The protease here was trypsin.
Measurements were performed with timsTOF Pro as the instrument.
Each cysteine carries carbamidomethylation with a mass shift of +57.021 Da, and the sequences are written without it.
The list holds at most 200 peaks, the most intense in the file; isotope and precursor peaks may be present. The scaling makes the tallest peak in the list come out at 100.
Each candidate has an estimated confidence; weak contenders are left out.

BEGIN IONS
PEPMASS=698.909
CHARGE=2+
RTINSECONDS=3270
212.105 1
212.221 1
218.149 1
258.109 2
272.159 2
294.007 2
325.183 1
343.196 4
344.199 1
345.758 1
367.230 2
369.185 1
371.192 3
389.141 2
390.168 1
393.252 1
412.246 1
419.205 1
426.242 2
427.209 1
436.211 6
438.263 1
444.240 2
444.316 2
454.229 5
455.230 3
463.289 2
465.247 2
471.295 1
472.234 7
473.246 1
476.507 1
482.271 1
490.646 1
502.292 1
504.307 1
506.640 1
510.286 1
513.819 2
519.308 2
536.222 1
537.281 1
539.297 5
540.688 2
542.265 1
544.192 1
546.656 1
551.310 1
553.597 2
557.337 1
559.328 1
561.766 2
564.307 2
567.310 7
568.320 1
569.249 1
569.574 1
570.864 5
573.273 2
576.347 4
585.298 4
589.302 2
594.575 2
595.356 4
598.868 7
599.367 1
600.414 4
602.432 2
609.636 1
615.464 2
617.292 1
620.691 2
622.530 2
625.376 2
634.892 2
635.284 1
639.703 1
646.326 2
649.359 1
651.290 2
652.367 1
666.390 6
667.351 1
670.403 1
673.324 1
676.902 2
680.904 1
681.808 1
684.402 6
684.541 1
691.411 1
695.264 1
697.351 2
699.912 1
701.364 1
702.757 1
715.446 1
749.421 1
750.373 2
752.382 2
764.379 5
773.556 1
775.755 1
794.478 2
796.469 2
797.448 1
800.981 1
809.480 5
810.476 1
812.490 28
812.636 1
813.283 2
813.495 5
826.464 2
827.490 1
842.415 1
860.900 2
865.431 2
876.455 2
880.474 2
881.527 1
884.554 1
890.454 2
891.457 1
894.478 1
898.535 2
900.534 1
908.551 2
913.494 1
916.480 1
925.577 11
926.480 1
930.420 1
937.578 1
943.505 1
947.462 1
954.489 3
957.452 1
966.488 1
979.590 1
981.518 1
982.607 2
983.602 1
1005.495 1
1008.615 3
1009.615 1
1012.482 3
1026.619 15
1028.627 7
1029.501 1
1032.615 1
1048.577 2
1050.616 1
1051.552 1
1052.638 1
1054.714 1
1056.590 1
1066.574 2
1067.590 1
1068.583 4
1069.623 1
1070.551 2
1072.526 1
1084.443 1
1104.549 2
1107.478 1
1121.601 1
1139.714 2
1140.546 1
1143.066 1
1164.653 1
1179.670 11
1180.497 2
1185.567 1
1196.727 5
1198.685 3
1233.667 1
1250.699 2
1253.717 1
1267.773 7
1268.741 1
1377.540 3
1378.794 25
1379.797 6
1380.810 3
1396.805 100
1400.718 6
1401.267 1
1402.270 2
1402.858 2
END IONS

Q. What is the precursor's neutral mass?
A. 1395.803 Da, calculated as (m/z − 1.00728) × 2.

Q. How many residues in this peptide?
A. It contains 13 residues.

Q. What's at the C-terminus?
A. K (lysine).

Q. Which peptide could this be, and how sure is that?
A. {"EAGLTIPDRLIAK": 0.99}

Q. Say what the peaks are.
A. y2 at 218.149, y4 at 444.316, y5 at 600.414, y6 at 715.446, y7 at 812.490, y8 at 925.577, y8++ at 463.289, y9 at 1026.619, y9++ at 513.819, y10 at 1139.714, y11 at 1196.727, y11++ at 598.868, y12 at 1267.773, b3 at 258.109, b4 at 371.192, b5 at 472.234, b10 at 1066.574, b11 at 1179.670, b12 at 1250.699, y7-H2O at 794.478, y8-NH3 at 908.551, y9-H2O at 1008.615, y12-H2O++ at 625.376, b5-H2O at 454.229, b6-H2O at 567.310, b10-H2O at 1048.577, b12-NH3 at 1233.667, a4 at 343.196, a5 at 444.240, precursor at 1396.805, internal GLT at 272.159, internal PDR at 369.185, internal IPDR at 482.271, internal PDRLI at 595.356, internal PDRLIA at 666.390, a4 M+1 at 344.199, b5-H2O M+1 at 455.230, y11++ M+1 at 599.367, y7 M+1 at 813.495, y9-H2O M+1 at 1009.615